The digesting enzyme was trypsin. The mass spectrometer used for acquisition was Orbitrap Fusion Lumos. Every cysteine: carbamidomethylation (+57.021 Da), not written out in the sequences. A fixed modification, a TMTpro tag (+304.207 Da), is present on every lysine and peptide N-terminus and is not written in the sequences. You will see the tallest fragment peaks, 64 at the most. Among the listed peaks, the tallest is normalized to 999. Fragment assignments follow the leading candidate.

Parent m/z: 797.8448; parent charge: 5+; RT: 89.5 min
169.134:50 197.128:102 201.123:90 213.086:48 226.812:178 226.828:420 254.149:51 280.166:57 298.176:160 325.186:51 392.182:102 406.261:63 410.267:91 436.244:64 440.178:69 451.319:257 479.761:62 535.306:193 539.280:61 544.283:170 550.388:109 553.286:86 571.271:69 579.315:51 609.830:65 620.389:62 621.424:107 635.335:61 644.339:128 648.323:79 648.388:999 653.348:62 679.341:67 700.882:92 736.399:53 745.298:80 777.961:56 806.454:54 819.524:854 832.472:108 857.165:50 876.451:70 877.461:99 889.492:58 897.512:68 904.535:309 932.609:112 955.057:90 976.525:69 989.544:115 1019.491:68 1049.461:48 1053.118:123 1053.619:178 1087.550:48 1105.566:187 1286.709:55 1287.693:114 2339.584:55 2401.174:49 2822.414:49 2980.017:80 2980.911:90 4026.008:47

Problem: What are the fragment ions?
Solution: 451.32: y1 +K | 550.39: y2 +V | 621.42: y3 +A | 819.52: y5 +PT | 410.27: y5^2+ | 932.61: y6 +I | 777.96: y12^2+ | 904.54: y15^2+ +PGV | 955.06: y16^2+ +T | 1053.12: y18^2+ +PV | 406.26: b1 +T | 535.31: b2 +Q[Deamidated] | 648.39: b3 +L | 832.47: b5 +PS | 889.49: b6 +G | 976.53: b7 +S | 1105.57: b8 +E | 1087.55: b8-H2O | 620.39: a3 | 169.13: PV-CO internal | 197.13: PV internal | 201.12: LS internal | 254.15: PGV internal | 280.17: LPS-H2O internal | 298.18: LPS internal | 325.19: PGVA internal | 392.18: LYD internal | 539.28: PGVAVD internal | 571.27: PSGSEL internal | 1053.62: y18^2+ M+1

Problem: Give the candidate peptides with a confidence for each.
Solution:
* TQ[Deamidated]LPSGSELSLYDIAPVTPGVAVDLSHIPTAVK 99%